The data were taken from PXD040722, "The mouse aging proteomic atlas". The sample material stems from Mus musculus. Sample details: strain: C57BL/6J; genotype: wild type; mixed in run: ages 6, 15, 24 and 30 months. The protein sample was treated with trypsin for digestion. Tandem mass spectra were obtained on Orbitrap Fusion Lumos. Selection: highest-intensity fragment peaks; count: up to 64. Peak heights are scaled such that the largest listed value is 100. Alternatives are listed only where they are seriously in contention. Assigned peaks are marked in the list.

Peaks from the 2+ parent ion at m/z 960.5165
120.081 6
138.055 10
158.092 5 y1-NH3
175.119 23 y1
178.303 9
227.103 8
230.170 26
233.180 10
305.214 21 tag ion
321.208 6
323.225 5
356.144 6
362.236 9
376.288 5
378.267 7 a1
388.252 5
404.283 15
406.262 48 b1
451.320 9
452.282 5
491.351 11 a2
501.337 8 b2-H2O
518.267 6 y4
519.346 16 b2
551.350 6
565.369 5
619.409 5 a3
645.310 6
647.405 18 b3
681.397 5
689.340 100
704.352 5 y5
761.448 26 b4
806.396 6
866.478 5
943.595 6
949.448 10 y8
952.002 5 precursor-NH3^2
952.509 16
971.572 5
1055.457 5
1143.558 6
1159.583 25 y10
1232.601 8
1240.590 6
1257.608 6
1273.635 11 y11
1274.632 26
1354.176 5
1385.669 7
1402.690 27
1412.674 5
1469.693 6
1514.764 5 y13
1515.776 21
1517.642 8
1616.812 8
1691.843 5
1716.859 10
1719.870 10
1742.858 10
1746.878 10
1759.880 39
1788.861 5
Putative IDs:
- (tmtpro)-TIQNPIGSTWNTQR 99%
PTMs: a TMTpro tag on the N-terminus | Calculated mass: 1919.0186 Da | Intensity explained: 33% | Bonds covered: 8 of 13 | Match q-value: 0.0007 | Precursor neutral mass: 1919.018 Da